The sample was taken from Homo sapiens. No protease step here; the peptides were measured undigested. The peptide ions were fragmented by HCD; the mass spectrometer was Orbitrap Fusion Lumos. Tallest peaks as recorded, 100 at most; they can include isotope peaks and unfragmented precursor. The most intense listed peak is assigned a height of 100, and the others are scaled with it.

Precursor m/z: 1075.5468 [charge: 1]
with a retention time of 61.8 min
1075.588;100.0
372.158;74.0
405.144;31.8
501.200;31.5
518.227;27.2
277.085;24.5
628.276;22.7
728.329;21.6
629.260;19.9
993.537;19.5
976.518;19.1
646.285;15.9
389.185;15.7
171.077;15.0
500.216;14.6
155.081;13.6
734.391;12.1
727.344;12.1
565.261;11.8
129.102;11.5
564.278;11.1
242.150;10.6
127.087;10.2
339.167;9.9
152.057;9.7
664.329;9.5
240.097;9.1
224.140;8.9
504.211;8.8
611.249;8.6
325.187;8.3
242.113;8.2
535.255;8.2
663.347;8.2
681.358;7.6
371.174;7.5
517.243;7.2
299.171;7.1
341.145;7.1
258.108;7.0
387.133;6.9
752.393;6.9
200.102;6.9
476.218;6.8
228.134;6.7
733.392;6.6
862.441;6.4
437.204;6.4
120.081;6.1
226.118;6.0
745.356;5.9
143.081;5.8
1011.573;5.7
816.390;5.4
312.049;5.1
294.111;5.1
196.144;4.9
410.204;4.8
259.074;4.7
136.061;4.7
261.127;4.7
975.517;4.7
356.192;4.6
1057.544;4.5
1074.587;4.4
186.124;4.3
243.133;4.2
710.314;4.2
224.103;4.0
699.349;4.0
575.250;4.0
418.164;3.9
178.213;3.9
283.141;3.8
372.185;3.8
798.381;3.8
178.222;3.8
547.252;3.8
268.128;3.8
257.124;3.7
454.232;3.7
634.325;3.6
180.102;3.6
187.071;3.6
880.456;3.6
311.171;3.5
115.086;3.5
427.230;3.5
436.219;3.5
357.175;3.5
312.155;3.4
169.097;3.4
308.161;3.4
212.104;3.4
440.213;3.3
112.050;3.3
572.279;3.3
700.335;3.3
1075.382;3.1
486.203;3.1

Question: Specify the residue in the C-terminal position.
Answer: Leucine or isoleucine, L/I.

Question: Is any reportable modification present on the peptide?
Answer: Yes - oxidation on M3.

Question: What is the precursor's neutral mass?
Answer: 1074.540 Da, calculated as (m/z − 1.00728) × 1.

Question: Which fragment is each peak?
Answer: 242.150 = b2, 299.171 = int(QVA), 325.187 = b3-64, 339.167 = int(EQV-18), 357.175 = int(EQV), 387.133 = int(M[+15.9949]EQ-18), 389.185 = b3, 405.144 = int(M[+15.9949]EQ), 427.230 = int(QVAQ), 454.232 = b4-64, 500.216 = b4-18, 501.200 = b4-17, 504.211 = int(M[+15.9949]EQV), 518.227 = b4, 628.276 = b5-18, 629.260 = b5-17, 646.285 = b5, 681.358 = b6-64, 727.344 = b6-18, 728.329 = b6-17, 745.356 = b6, 752.393 = b7-64, 798.381 = b7-18, 816.390 = b7, 880.456 = b8-64

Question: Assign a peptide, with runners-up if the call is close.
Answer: {"QLM[+15.9949]EQVAQL": "99%"}

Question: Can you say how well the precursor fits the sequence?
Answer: The mass error is +1.5 ppm, as the calculated m/z is 1075.5452.

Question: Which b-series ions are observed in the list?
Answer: b2, b3, b4, b5, b6 and b7.

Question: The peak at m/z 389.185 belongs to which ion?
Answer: Ion b3 is the peak at m/z 389.185: the first 3 residues (QLM), charge 1+.

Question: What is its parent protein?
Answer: Dynactin subunit 1 (DCTN1, Q14203), residues 1184 to 1192.